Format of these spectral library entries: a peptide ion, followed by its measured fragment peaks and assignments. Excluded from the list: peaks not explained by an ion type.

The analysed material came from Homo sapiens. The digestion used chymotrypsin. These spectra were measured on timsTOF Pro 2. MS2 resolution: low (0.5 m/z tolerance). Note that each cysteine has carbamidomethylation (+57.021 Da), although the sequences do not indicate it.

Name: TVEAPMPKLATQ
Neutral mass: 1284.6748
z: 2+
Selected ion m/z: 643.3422
                m/z  relative abundance          Annotation
             248.16                  44                  y2
             312.19                  46              b3-H2O
             330.20                 353                  b3
             401.23                 265                  b4
             402.23                  42              b4 M+1
             443.27                  80               y8^2+
             478.79                  60               y9^2+
             629.32                  38                  b6
             639.39                 160              y6-H2O
             657.41                 711                  y6
             658.41                 181              y6 M+1
             788.44                  86                  y7
             789.44                  39              y7 M+1
             868.47                  72              y8-NH3
             885.49                 999                  y8
             886.49                 438              y8 M+1
             956.52                 248                  y9
             957.52                 127              y9 M+1
            1085.55                 213                 y10
            1086.56                  72             y10 M+1
//
P(correct): 0.99

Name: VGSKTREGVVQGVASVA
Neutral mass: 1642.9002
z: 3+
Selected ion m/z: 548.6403
                m/z  relative abundance          Annotation
             485.96                  91              b15^3+
             507.31                  57              b10^2+
             571.34                 123              b11^2+
             586.34                  32              y12^2+
             599.85                 808              b12^2+
             649.38                 409              b13^2+
             684.90                 535              b14^2+
             719.41                 999          b15-H2O^2+
             728.41                 672              b15^2+
             740.41                  31              b7-H2O
             777.94                  97              b16^2+
            1013.57                  33                 b10
//
P(correct): 0.99